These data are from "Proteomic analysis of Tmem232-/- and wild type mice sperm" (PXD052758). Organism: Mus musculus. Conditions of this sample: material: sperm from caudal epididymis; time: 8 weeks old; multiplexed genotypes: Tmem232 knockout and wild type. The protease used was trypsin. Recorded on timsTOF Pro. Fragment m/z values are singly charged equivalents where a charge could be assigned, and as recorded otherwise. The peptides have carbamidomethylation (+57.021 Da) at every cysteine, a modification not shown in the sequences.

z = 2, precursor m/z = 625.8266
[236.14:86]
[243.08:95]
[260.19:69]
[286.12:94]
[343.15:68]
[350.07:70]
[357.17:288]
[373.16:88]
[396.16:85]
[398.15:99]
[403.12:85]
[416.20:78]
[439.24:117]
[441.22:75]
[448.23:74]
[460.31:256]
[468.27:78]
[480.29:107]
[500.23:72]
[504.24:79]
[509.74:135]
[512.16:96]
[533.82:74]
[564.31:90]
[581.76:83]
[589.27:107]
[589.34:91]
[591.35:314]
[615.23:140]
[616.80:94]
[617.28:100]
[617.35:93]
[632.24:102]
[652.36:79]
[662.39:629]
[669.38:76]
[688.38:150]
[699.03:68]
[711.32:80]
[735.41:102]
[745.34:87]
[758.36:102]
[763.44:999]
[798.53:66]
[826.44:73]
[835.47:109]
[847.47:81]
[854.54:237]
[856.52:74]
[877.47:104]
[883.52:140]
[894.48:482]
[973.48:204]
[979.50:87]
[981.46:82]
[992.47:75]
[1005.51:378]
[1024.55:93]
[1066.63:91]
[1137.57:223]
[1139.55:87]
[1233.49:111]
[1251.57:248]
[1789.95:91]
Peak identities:
m/z 260.19: y2
m/z 460.31: y4
m/z 591.35: y5
m/z 662.39: y6
m/z 763.44: y7
m/z 894.48: y8
m/z 1137.57: y10
m/z 357.17: b3
m/z 589.27: b5
m/z 439.24: y8-17^2+
m/z 1005.51: y9-17
Suggested sequence: LDQMTAMSLLK - near certain
Mods: none
Molecular formula: C53H95N13O17S2
Intensity explained: 42%
Bonds covered: 7 of 10
From protein: Carboxylesterase 1E (Ces1e, Q64176)
Species: Mus musculus
Measured neutral mass: 1249.639 Da